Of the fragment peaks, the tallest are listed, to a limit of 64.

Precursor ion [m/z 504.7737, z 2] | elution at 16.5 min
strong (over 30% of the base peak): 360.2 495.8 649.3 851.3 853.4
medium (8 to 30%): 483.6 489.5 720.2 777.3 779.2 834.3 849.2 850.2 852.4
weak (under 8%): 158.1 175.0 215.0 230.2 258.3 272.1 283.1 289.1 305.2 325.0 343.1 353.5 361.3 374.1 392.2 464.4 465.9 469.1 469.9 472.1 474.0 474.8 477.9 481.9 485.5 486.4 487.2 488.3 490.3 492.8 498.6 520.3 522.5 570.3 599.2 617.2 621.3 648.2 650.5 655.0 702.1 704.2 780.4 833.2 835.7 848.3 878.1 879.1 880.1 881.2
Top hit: [+304.2071]-SQEAGGR, probability 99%
Modified residues: a TMTpro tag on the N-terminus
Formula: C34[13C]7H70N12[15N]2O15
Mass error: +0.8 ppm
Intensity explained: 44%
Backbone bonds with an ion: 6 of 6
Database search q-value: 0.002
Neutral mass: 1007.533 Da
Stretches of unproven order: none
Fragment matches: 360.2: y4, 649.3: b3, 495.8: precursor-H2O++, 720.2: b4, 834.3: b6, 489.5: y5, 777.3: b5, 392.2: b1, 272.1: y3-NH3, 520.3: b2, 343.1: y4-NH3, 621.3: a3, 175.0: y1, 472.1: y5-NH3, 617.2: y6, 158.1: y1-NH3, 215.0: y2-NH3, 361.3: y4 13C, 490.3: y5 13C

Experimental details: Sampled organism(s): Homo sapiens. Proteins were cut into peptides with trypsin. The instrument in this experiment was Orbitrap Fusion Lumos; ions were fragmented by CID. Fragment masses are of low resolution, good to about 0.5 m/z.